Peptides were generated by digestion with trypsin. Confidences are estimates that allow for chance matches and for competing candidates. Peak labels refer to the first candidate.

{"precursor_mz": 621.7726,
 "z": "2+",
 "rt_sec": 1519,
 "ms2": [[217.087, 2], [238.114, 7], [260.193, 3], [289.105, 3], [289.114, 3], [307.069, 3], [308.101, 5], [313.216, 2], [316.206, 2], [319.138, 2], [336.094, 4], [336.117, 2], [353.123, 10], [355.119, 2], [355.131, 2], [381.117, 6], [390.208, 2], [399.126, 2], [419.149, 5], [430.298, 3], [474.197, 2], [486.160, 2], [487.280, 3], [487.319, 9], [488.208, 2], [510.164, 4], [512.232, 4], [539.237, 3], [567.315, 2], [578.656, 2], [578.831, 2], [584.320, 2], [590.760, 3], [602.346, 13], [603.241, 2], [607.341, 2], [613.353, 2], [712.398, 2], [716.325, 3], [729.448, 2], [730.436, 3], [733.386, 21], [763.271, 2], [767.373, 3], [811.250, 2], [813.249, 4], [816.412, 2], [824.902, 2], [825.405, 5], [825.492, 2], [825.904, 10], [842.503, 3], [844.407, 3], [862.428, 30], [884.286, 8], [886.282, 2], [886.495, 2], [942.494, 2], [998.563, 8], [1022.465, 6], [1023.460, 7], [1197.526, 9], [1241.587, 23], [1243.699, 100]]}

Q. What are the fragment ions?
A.
260.193  y2
353.123  a2
381.117  b2
430.298  y4
487.319  y5
510.164  b3
602.346  y6
733.386  y7
813.249  b6
844.407  y8-H2O
862.428  y8
884.286  b7
1022.465  y9
1023.460  y9 13C

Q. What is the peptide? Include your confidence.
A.
- [Carbamidomethyl]-YC[Carbamidomethyl]EMDGAVIK (confidence 85%)

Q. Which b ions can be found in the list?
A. b2, b3, b6 and b7.

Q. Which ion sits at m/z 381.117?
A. m/z 381.117: b2, the first 2 residues (YC), charge 1+.

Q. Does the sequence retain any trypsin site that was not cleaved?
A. There are none.